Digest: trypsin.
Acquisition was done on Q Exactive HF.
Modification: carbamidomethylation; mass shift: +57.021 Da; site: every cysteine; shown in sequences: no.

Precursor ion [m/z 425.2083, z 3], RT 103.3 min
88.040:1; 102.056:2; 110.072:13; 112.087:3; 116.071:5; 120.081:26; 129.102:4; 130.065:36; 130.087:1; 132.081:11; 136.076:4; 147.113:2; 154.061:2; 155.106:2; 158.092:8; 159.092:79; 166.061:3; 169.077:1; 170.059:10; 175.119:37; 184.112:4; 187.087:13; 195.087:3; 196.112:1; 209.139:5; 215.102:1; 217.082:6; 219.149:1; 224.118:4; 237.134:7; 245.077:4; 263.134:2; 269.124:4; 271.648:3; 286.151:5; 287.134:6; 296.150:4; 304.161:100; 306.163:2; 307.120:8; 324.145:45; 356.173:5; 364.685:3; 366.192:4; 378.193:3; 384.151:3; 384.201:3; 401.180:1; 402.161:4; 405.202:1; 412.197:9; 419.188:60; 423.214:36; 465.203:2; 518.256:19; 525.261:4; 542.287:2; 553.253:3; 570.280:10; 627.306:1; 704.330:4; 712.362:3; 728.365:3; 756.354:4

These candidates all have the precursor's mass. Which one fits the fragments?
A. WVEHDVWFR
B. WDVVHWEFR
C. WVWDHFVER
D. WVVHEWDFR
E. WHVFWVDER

Answer: E (WHVFWVDER).

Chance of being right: 0.99
Assignments: {"304.161": "y2", "159.092": "immonium W", "419.188": "y3", "324.145": "b2", "175.119": "y1", "423.214": "b3", "120.081": "immonium F", "518.256": "y4", "110.072": "immonium H", "570.280": "b4", "158.092": "y1-NH3", "237.134": "internal HV", "287.134": "y2-NH3", "217.082": "internal DE-CO", "286.151": "y2-H2O", "209.139": "internal HV-CO", "245.077": "internal DE", "296.150": "a2", "704.330": "y5", "756.354": "b5", "402.161": "y3-NH3", "728.365": "a5", "112.087": "immonium R-NH3", "384.201": "internal HVF", "542.287": "a4", "102.056": "immonium E", "88.040": "immonium D", "215.102": "internal VD", "401.180": "y3-H2O", "405.202": "b3-H2O"}